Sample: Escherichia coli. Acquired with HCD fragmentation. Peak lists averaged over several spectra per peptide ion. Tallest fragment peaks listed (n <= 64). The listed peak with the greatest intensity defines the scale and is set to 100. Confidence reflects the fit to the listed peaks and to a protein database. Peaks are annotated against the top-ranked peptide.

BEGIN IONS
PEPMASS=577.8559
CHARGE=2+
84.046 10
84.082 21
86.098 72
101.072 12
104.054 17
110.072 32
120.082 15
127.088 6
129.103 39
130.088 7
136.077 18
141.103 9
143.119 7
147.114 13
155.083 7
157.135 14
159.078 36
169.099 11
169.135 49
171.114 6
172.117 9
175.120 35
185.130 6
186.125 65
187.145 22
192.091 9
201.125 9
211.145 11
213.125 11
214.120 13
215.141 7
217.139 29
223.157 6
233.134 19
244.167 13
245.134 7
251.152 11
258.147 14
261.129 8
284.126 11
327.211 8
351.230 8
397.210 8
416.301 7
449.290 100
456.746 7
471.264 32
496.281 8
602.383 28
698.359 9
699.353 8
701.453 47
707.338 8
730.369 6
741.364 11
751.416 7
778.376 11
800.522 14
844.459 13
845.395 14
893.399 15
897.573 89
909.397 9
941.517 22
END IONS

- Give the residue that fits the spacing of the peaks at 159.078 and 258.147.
  Gap of 99.069 observed, consistent with residue mass 99.068 for valine (V).

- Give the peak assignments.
  y1 +R	175.12
y3 +IK	416.30
y4 +W	602.38
y5 +V	701.45
y5(2+)	351.23
y6 +V	800.52
y7 +P	897.57
y7(2+)	449.29
b2 +TG	159.08
b3 +V	258.15
Imm-K-NH3	84.08
Imm-L/I	86.10

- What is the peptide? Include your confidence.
  TGVPVVWIKR (0.99)

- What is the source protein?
  NADH-quinone oxidoreductase subunit C/D (nuoC, P33599), residues 41 to 50.

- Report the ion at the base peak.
  mz=449.290; ion=y7(2+); description=the last 7 residues (PVVWIKR), charge 2+

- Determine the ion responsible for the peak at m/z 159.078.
  At m/z 159.078: b2, corresponding to the first 2 residues (TG), charge 1+.

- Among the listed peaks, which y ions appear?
  y1, y3, y4, y5, y6 and y7.